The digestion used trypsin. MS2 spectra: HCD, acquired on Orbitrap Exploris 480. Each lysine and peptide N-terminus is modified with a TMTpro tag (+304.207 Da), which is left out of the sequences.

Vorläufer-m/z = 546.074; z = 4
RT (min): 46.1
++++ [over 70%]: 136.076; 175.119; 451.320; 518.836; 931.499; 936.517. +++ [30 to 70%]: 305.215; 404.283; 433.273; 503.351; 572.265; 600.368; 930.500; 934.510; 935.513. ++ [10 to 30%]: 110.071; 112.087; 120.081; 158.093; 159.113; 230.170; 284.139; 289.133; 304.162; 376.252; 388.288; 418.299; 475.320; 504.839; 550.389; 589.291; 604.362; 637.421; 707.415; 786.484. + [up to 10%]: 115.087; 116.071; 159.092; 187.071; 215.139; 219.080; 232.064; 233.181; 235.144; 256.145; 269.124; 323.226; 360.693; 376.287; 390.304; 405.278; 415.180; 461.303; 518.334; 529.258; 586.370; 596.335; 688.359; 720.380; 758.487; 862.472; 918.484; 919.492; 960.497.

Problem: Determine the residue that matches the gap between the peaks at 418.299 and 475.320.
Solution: The gap amounts to 57.021; the matching residue is glycine (G) at residue mass 57.021.

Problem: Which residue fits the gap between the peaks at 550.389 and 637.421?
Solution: The distance between the peaks is 87.032, which fits the residue mass of serine (S), 87.032.

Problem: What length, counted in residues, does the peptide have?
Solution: 11 residues in total.

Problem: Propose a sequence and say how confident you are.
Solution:
- IGEKYVDMSVK (99%)

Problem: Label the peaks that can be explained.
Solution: 136.076 (imm(Y)) | 305.215 (tag ion) | 390.304 (a1) | 418.299 (b1) | 451.320 (y1) | 475.320 (b2) | 518.836 (b4^2) | 550.389 (y2) | 600.368 (b5^2) | 604.362 (b3) | 637.421 (y3) | 707.415 (b7^2)

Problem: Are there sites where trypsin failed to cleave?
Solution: After K4; 1 in total.

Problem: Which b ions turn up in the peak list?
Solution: b1, b2, b3, b4, b5 and b7.